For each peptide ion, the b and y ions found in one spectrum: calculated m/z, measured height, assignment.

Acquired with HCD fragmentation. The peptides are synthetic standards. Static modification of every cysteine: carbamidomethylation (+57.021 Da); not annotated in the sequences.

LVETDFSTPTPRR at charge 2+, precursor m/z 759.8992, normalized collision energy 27
175.119,11 <y1>;213.160,10 <b2>;
342.202,2 <b3>;428.273,2 <y3>;
481.264,100 <y8^2>;558.277,6 <b5>;
589.302,30 <y10^2>;626.373,7 <y5>;
653.823,10 <y11^2>;703.357,3 <y12^2>;
705.345,2 <b6>;727.421,2 <y6>;
814.453,5 <y7>;961.521,11 <y8>;
1344.679,6 <b12>

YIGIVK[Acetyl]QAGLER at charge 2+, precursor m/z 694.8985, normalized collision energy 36
175.119,19 <y1>;277.155,35 <b2>;
304.162,5 <y2>;334.176,50 <b3>;
417.246,3 <y3>;422.238,5 <y7^2>;
447.260,4 <b4>;471.772,3 <y8^2>;
474.267,18 <y4>;545.304,26 <y5>;
673.363,38 <y6>;843.468,62 <y7>;
942.537,78 <y8>;1055.621,10 <y9>;
1112.642,100 <y10>;1225.726,3 <y11>

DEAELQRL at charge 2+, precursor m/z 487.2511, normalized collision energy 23
132.102,6 <y1>;245.077,84 <b2>;
288.203,14 <y2>;316.114,25 <b3>;
329.698,2 <y5^2>;365.216,9 <y6^2>;
416.262,30 <y3>;421.704,8 <b7^2>;
445.157,17 <b4>;529.346,49 <y4>;
558.241,5 <b5>;658.388,49 <y5>;
729.425,100 <y6>;842.400,4 <b7>

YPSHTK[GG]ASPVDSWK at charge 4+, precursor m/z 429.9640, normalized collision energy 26
147.113,8 <y1>;261.123,2 <b2>;
268.129,1 <y4^2>;329.495,4 <b8^3>;
333.192,8 <y2>;361.845,13 <b9^3>;
366.190,6 <y6^2>;420.224,20 <y3>;
450.222,3 <b7^2>;493.738,26 <b8^2>;
518.595,5 <y13^3>;535.251,100 <y4>;
542.265,10 <b9^2>;634.320,9 <y5>;
731.372,7 <y6>;818.404,1 <y7>;
899.437,1 <b7>;986.469,2 <b8>

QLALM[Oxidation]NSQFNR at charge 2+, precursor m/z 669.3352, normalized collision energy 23
175.119,20 <y1>;242.150,64 <b2>;
289.162,31 <y2>;313.187,45 <b3>;
426.271,15 <b4>;436.230,42 <y3>;
456.703,27 <y7^2>;513.245,48 <y8^2>;
548.764,53 <y9^2>;564.289,27 <y4>;
573.307,9 <b5>;605.306,17 <y10^2>;
651.321,58 <y5>;687.349,5 <b6>;
765.364,97 <y6>;774.381,3 <b7>;
902.440,4 <b8>;912.399,100 <y7>;
1025.483,51 <y8>;1049.508,5 <b9>;
1096.520,97 <y9>;1163.551,4 <b10>;
1209.604,3 <y10>

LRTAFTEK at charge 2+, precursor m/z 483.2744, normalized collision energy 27
147.113,52 <y1>;270.192,4 <b2>;
276.155,17 <y2>;345.700,3 <b6^2>;
377.203,10 <y3>;410.222,1 <b7^2>;
426.732,1 <y7^2>;442.277,6 <b4>;
524.271,3 <y4>;589.346,27 <b5>;
595.309,3 <y5>;690.393,37 <b6>;
696.356,12 <y6>;819.436,100 <b7>

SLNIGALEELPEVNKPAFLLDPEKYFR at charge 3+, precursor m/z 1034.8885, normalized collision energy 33
175.119,6 <y1>;201.123,21 <b2>;
315.166,37 <b3>;322.187,3 <y2>;
420.224,2 <y6^2>;428.250,4 <b4>;
485.251,7 <y3>;556.309,5 <b6>;
613.346,12 <y4>;664.356,1 <y10^2>;
669.393,2 <b7>;748.401,5 <y12^2>;
812.448,3 <y13^2>;839.441,100 <y6>;
869.470,2 <y14^2>;919.004,3 <y15^2>;
927.478,1 <b9>;954.468,6 <y7>;
1032.052,13 <y17^2>;1067.552,5 <y8>;
1088.594,4 <y18^2>;1153.115,2 <y19^2>;
1180.636,5 <y9>;1217.636,3 <y20^2>;
1274.178,3 <y21^2>;1309.707,1 <b24^2>;
1327.704,3 <y10>;1338.208,4 <y23^2>;
1398.742,2 <y11>;1479.769,1 <b14>;
1495.794,30 <y12>;1623.889,2 <y13>;
1737.932,3 <y14>;1837.001,2 <y15>

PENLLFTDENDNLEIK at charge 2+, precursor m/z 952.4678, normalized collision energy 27
147.113,11 <y1>;227.103,15 <b2>;
260.197,10 <y2>;341.146,46 <b3>;
389.239,8 <y3>;454.230,51 <b4>;
567.314,40 <b5>;616.366,13 <y5>;
714.382,22 <b6>;731.393,7 <y6>;
815.430,5 <b7>;839.420,3 <y14^2>;
845.436,9 <y7>;930.457,13 <b8>;
974.479,17 <y8>;1059.499,3 <b9>;
1089.506,29 <y9>;1173.542,4 <b10>;
1190.554,60 <y10>;1337.622,100 <y11>;
1450.706,38 <y12>;1563.790,7 <y13>;
1644.739,6 <b14>;1677.833,7 <y14>

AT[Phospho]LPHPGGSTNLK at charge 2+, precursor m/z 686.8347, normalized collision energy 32
147.113,8 <y1>;260.197,4 <y2>;
374.240,2 <y3>;387.211,1 <y8^2>;
455.741,5 <y9^2>;475.287,4 <y4>;
504.267,25 <y10^2>;560.809,2 <y11^2>;
619.341,2 <y6>;676.362,7 <y7>;
773.415,100 <y8>;910.474,9 <y9>;
999.430,1 <b10>;1007.527,28 <y10>

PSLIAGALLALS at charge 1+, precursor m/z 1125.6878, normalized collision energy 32
185.092,20 <b2>;219.134,2 <y2>;
298.176,79 <b3>;411.260,54 <b4>;
482.297,33 <b5>;610.356,100 <b7>;
723.440,61 <b8>;836.524,18 <b9>;
907.561,11 <b10>;1020.645,2 <b11>

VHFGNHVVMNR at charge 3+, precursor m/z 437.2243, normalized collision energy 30
175.119,9 <y1>;237.135,34 <b2>;
289.162,3 <y2>;346.667,21 <b6^2>;
378.203,14 <y6^2>;384.203,4 <b3>;
396.201,5 <b7^2>;420.202,26 <y3>;
435.224,4 <y7^2>;463.735,8 <y8^2>;
519.271,100 <y4>;537.269,38 <y9^2>;
555.267,15 <b5>;605.799,6 <y10^2>;
618.339,34 <y5>;692.326,14 <b6>;
755.398,4 <y6>;869.441,2 <y7>;
926.463,4 <y8>;1073.531,2 <y9>

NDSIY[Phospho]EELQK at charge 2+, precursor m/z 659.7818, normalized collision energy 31
147.113,15 <y1>;230.077,49 <b2>;
275.171,12 <y2>;317.109,15 <b3>;
388.255,15 <y3>;501.731,13 <y7^2>;
517.298,13 <y4>;545.247,5 <y8^2>;
646.341,22 <y5>;889.370,100 <y6>;
1002.454,33 <y7>;1089.486,36 <y8>;
1204.513,5 <y9>

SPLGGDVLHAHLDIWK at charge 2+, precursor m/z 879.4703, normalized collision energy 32
147.113,77 <y1>;185.092,79 <b2>;
298.176,21 <b3>;333.192,100 <y2>;
446.276,40 <y3>;527.246,40 <b6>;
561.303,27 <y4>;626.314,44 <b7>;
656.836,56 <b13^2>;674.387,42 <y5>;
713.378,35 <b14^2>;730.886,24 <y13^2>;
806.418,61 <b15^2>;811.446,61 <y6>;
835.954,31 <y15^2>;876.457,27 <b9>;
882.483,45 <y7>;947.495,39 <b10>;
1019.542,55 <y8>;1132.626,50 <y9>;
1197.637,50 <b12>;1231.695,24 <y10>;
1312.664,58 <b13>;1346.722,24 <y11>;
1425.749,26 <b14>;1460.765,37 <y13>;
1573.849,27 <y14>;1611.828,29 <b15>